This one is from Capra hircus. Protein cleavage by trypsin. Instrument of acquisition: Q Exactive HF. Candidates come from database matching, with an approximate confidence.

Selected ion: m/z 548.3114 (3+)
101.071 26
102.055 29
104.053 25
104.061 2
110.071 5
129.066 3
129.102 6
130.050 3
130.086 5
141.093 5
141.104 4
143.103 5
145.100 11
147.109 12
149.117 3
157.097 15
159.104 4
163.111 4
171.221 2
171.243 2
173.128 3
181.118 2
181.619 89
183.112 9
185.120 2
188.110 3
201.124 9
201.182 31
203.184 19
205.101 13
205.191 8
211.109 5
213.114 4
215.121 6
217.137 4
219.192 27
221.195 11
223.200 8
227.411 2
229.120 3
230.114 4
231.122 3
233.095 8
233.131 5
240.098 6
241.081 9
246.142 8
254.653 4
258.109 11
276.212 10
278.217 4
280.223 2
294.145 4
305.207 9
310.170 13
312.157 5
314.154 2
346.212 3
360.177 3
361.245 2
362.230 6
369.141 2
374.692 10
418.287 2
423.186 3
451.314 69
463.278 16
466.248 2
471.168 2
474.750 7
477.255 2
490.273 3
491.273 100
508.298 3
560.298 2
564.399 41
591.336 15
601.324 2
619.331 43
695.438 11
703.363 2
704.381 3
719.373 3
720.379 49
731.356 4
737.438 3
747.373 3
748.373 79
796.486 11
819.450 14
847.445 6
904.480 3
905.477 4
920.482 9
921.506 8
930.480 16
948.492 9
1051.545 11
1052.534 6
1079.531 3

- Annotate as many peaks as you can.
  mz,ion
451.314,y1
564.399,y2
695.438,y3
796.486,y4
491.273,b1
619.331,b2
748.373,b3
847.445,b4
948.492,b5
1079.531,b6
601.324,b2-H2O
930.480,b5-H2O
463.278,a1
591.336,a2
720.379,a3
819.450,a4
173.128,internal-VT-CO
183.112,internal-VT-H2O
201.124,internal-VT
205.101,internal-TM-CO
230.114,internal-QE-CO
233.095,internal-TM
240.098,internal-QE-H2O
258.109,internal-QE
101.071,imm(Q)
102.055,imm(E)
104.053,imm(M)

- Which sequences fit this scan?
  [iTRAQ8plex]-E[Carbamidomethyl]QEVTMLK[iTRAQ8plex]
Estimated confidence: 90%
Also possible: none in contention